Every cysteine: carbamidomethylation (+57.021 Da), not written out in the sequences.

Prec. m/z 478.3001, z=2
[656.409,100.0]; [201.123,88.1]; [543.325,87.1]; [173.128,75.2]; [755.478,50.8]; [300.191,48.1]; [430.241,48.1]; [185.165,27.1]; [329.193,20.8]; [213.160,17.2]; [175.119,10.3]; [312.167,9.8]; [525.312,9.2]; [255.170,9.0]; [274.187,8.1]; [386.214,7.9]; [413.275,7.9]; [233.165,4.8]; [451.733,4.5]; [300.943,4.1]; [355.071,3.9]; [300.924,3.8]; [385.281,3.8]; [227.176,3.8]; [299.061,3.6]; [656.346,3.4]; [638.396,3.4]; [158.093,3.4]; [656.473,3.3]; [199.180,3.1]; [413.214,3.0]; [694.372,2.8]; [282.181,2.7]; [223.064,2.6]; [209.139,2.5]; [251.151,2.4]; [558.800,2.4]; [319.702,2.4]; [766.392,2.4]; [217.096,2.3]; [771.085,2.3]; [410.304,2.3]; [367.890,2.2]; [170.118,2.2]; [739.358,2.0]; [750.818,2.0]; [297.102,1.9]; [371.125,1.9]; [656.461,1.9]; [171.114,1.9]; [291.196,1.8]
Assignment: SLVILTPGR
Match probability: 99%
Modified residues: none | Molecular formula: C43H78N12O12 | Theoretical neutral mass: 954.5862 Da | Error: -0.6 ppm | Explained intensity: 87% | Cleavages seen: 6 of 8 | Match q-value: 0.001 | Neutral mass: 954.586 Da | Order taken from the database: S1-L2, P7-G8
Fragment matches: 158.09 -> y1-NH3+, 173.13 -> a2+, 175.12 -> y1+, 185.17 -> internal LV-CO, 199.18 -> internal IL-CO, 201.12 -> b2+, 213.16 -> internal LV, 227.18 -> internal IL, 282.18 -> b3-H2O+, 300.19 -> b3+, 312.17 -> y3-NH3+, 319.70 -> y6-H2O++, 329.19 -> y3+, 385.28 -> a4+, 413.21 -> y4-NH3+, 413.28 -> b4+, 430.24 -> y4+, 525.31 -> y5-H2O+, 543.33 -> y5+, 638.40 -> y6-H2O+, 656.41 -> y6+, 755.48 -> y7+

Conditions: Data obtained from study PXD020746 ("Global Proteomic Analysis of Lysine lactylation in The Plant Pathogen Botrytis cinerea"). Sample details: organism: Botrytis cinerea; strain: B05.10; material: mycelium; genotype: wild type; medium: YEPD; extract: anti-lactyllysine enriched tryptic peptides. Proteins were cut into peptides with trypsin. Instrument used: Q Exactive HF. Fragmentation used: HCD.